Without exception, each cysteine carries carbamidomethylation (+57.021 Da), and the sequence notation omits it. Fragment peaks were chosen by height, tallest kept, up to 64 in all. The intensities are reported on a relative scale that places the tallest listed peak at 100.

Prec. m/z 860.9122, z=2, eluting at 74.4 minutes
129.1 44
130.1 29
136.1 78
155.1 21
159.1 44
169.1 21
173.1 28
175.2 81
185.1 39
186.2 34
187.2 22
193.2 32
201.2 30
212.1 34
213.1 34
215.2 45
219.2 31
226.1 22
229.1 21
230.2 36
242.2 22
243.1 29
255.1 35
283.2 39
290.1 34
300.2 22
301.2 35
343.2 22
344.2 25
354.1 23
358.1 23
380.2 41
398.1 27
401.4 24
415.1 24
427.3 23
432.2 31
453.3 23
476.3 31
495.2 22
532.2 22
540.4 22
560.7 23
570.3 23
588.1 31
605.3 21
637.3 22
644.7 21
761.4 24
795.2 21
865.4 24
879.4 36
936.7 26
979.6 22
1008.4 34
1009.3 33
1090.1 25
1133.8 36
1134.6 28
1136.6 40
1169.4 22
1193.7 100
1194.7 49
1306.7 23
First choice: GGANDLGGTLMEETISR
ID confidence: confident, 99%
PTMs: none; Chemical formula: C69H117N21O28S; Calculated mass: 1719.8098 Da; Precursor mass error: +0.0 ppm; Matched intensity: 25%; Cleavages seen: 9 of 16; Precursor neutral mass: 1719.810 Da; Order not shown by the fragments: G1-N4, T9-L10, M11-E12, T14-S16
Identified fragments: y11 at 1193.7 | y1 at 175.2 | y11 M+1 at 1194.7 | y10 at 1136.6 | b4-NH3 at 283.2 | y4 at 476.3 | b5-NH3 at 398.1 | y7 at 865.4 | b5 at 415.1 | y12 at 1306.7 | y9^2 at 540.4 | b4 at 300.2 | y5 at 605.3

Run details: The sample comes from Mycolicibacterium smegmatis. Sample details: material: whole cells; medium: Middlebrook 7H9; time: mid-exponential phase (OD600 0.8); genotype: wild type. The sample was digested using trypsin. What were the spectra measured on? Orbitrap Fusion. Fragment m/z values are accurate only to about 0.5.